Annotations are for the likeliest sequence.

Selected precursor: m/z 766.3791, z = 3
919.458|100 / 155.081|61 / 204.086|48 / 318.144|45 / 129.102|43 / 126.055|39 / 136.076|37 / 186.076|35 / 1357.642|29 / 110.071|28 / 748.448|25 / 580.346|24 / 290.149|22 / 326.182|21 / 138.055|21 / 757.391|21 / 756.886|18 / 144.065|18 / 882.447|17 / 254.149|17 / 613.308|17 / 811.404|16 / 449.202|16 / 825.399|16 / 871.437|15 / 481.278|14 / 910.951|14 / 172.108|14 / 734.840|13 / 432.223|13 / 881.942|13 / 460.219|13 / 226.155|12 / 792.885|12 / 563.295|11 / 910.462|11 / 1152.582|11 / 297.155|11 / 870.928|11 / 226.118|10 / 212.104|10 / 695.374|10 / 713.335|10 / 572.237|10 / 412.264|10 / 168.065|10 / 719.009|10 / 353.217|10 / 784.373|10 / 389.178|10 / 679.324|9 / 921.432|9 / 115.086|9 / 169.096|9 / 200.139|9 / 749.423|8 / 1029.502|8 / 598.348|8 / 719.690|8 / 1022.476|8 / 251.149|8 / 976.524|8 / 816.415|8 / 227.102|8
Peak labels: y3 at 326.182, y6 at 713.335, y7 at 784.373, y8 at 921.432, y9 at 1022.476, y12 at 1357.642, y12++ at 679.324, y16++ at 870.928, y17++ at 919.458, y19++ at 1029.502, b4 at 297.155, b5 at 460.219, y13-NH3++ at 734.840, y17-H2O++ at 910.462, y17-NH3++ at 910.951, a2 at 115.086, a5 at 432.223, internal APG at 226.118, internal PGV at 254.149, internal PGY at 318.144, internal PGVV at 353.217, internal PGVVQ at 481.278, imm. H at 110.071, imm. Y at 136.076, y16++ 13C at 871.437
Rank 1: AAPGYPGVVQPTHTHAYSHHLG, probability 90%
Modified residues: none
Monoisotopic mass: 2296.1137 Da
Cleavages seen: 10 of 21
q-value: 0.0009
Neutral mass: 2296.115 Da
Order not shown by the fragments: A1-P3, G7-Q10, P11-H13, Y17-H19, H20-G22

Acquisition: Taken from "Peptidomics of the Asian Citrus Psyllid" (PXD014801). The material is from Diaphorina citri. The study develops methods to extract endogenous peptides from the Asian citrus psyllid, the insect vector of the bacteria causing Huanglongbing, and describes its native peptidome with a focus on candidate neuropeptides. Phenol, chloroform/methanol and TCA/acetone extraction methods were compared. Digestion protocol: none (no protease). Instrument: Orbitrap Fusion Lumos.